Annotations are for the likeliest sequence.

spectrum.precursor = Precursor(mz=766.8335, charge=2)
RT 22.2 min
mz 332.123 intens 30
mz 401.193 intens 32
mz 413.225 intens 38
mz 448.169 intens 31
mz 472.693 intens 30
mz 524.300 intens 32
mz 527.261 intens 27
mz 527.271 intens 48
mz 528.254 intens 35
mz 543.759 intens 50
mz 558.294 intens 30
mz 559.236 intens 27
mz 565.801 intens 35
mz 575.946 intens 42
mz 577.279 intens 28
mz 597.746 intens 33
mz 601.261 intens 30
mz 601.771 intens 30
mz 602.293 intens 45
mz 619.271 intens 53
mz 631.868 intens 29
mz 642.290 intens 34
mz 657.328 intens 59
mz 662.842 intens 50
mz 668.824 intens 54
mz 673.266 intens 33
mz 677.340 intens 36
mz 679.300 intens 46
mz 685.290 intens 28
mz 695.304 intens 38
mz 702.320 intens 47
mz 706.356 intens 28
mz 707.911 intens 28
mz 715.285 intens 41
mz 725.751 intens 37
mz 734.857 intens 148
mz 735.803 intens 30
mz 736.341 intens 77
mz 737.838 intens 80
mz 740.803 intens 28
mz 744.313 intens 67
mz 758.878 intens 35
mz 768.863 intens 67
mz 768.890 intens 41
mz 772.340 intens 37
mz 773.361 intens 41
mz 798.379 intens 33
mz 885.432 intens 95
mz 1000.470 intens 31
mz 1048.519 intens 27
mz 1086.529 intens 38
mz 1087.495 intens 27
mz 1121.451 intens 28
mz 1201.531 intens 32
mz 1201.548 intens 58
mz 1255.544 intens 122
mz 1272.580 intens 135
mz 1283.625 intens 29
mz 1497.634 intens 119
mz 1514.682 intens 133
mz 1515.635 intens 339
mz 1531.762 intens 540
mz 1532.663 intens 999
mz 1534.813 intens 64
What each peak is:
- y3 +HTR, 413.23
- y4 +N, 527.27
- y6 +NM, 772.34
- y7 +L, 885.43
- y8 +N[+0.9840], 1000.47
- y9 +S, 1087.50
- y10 +N, 1201.53
- y10++, 601.26
- y11 +A, 1272.58
- b3 +MEA, 332.12
- y11-NH3, 1255.54
- prec, 1532.66
Peptide call: MEANSN[+0.9840]LNMNHTR
Probability: 80%
Next best: MEAN[+0.9840]SNLNMNHTR (prob. 10%)
Localization is not certain.
Precursor neutral mass: 1531.652 Da

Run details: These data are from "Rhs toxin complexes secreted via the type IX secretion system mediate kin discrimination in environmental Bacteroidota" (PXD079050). The material is from Chryseobacterium nematophagum. Recorded for this sample: material: culture supernatant (secreted proteins); genotype: wild type; time: overnight culture; extract: TCA precipitation. The peptides come from proteins digested with trypsin. Mass spectrometer used: timsTOF HT.